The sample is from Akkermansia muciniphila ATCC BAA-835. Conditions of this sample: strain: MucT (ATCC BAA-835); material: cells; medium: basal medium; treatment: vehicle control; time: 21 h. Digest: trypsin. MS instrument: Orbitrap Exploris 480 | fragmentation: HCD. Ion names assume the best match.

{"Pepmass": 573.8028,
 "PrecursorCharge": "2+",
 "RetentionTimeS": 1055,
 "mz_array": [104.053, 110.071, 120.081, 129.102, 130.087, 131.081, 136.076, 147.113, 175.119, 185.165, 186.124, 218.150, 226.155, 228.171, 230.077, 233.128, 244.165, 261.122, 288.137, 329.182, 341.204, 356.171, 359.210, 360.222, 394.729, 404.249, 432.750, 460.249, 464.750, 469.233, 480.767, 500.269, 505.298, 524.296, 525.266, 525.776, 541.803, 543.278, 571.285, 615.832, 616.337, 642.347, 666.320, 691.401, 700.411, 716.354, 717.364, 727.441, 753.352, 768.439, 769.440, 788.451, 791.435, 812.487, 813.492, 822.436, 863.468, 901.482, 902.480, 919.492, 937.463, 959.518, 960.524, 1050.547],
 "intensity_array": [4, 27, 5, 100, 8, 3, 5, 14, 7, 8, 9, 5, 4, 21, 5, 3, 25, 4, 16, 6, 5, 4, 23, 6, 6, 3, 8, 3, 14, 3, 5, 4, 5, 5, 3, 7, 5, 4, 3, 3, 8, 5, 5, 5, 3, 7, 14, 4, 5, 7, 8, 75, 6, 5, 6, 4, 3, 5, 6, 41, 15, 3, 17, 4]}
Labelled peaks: 104.053 [immonium M] | 110.071 [immonium H] | 120.081 [immonium F] | 129.102 [y1-H2O] | 130.087 [y1-NH3] | 147.113 [y1] | 218.150 [y2] | 356.171 [b3] | 432.750 [y8-CH4SO^2+] | 464.750 [y8^2+] | 500.269 [y9^2+] | 541.803 [parent-CH4SO^2+] | 791.435 [y7]
Putative peptide: FAHEIM[Oxidation]LAAK
Match confidence: 0.90
Elemental formula: C52H83N13O14S | Precursor error: +0.6 ppm | Share of listed intensity explained: 31% | Bond coverage: 5 of 9 | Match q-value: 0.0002 | From protein: Probable transcriptional regulatory protein Amuc_0709 (Amuc_0709, B2UQ11) | Position in protein: 28-37 | Taxon: Akkermansia muciniphila | Residues the ladder does not order: E4-A8
Probable co-eluting peptide: VKMPSVTSAVK/2 at m/z 573.83, with 228.171 [b2] | 359.210 [b3] | 404.249 [y4] | 505.298 [y5] | 691.401 [y7] | 788.451 [y8] | 901.482 [b9] | 919.492 [y9]